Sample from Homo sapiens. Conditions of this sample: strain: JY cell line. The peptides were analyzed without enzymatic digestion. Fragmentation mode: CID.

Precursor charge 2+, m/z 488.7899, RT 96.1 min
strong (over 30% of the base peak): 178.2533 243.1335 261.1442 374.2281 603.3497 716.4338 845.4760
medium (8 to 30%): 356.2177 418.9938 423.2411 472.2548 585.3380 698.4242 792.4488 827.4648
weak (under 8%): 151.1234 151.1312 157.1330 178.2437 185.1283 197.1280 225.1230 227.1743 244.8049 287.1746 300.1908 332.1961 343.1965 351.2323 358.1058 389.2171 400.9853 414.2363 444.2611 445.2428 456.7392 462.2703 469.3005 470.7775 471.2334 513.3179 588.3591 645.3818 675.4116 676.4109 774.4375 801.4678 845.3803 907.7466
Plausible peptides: {"ALFGTILEL": "99%"}
Modified residues: none
Theoretical neutral mass: 975.5641 Da
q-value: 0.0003
Protein match: Guanine nucleotide-binding protein subunit alpha-15 (GNA15, P30679)
Residues whose order the peaks leave open: A1-L2, T5-I6
Fragment assignments: a2 (157.1330), b2 (185.1283), internal-IL (227.1743), y2-H2O (243.1335), y2 (261.1442), b3 (332.1961), y3-H2O (356.2177), y3 (374.2281), b4 (389.2171), y4-H2O (469.3005), b5-H2O (472.2548), b6-H2O (585.3380), y5 (588.3591), b6 (603.3497), y6 (645.3818), b7-H2O (698.4242), b7 (716.4338), y7-H2O (774.4375), y7 (792.4488), b8-H2O (827.4648), b8 (845.4760)